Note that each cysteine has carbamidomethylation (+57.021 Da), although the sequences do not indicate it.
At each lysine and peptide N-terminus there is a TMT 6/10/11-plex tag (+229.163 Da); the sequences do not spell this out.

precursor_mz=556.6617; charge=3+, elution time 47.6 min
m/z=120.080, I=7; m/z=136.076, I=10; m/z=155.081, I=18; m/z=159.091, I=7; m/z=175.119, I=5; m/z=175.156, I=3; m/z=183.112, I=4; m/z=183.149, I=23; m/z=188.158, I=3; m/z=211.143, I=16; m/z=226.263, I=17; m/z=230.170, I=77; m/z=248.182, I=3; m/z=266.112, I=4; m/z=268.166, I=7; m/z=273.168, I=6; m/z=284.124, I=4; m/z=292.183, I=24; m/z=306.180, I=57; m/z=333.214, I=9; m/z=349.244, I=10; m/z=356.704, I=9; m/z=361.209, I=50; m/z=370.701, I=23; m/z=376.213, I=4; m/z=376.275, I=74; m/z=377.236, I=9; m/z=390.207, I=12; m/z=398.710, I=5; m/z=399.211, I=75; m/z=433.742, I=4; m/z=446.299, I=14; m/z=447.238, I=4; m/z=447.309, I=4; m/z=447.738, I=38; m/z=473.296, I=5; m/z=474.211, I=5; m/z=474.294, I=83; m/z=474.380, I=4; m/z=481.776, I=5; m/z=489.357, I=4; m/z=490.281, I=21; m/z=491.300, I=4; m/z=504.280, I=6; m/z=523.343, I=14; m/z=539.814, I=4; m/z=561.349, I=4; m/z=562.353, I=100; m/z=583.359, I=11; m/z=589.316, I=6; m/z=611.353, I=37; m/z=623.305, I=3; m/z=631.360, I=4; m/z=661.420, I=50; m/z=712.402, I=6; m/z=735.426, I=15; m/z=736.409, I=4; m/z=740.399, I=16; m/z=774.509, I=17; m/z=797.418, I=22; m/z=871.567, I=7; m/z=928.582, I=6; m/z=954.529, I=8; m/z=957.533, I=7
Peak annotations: y_1 = 376.275, y_2 = 562.353, y_3 = 661.420, y_4 = 774.509, y_5 = 871.567, y_6 = 928.582, b_1 = 361.209, b_2 = 474.294, b_3 = 611.353, b_3(2+) = 306.180, b_4 = 740.399, b_4(2+) = 370.701, b_5 = 797.418, b_5(2+) = 399.211, b_6(2+) = 447.738, b_7(2+) = 504.280, y_2-NH3(2+) = 273.168, b_5-H2O(2+) = 390.207, a_1 = 333.214, a_2 = 446.299, a_3 = 583.359, a_4 = 712.402, GP internal = 155.081, PL-CO internal = 183.149, PL internal = 211.143, EGP-H2O internal = 266.112, GPL internal = 268.166, EGP internal = 284.124, imm. W = 159.091, tag ion = 230.170
Leading candidate: MIHEGPLVWK
Certainty: near certain
Runners-up: none in contention
Modifications: only the fixed ones
Chemical formula: C73[13C]8H128N16[15N]2O17S
Calculated monoisotopic mass: 1666.9635 Da
Mass error: -0.1 ppm
Share of listed intensity explained: 78%
Backbone bonds with an ion: 9 of 9
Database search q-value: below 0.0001
Protein match: Rho guanine nucleotide exchange factor 12 (ARHGEF12, Q9NZN5)
Protein's organism: Homo sapiens
Neutral mass: 1666.963 Da
Order not fixed by the main ion series: none

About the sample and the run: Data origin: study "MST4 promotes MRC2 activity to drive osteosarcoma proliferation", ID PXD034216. Sample: Homo sapiens. Recorded for this sample: strain: SaOS-2; material: osteosarcoma cells; tmt mix: MST4 overexpression and empty vector control, three replicates each. Proteins were proteolysed with trypsin. Acquisition details: instrument Orbitrap Fusion, fragmentation HCD.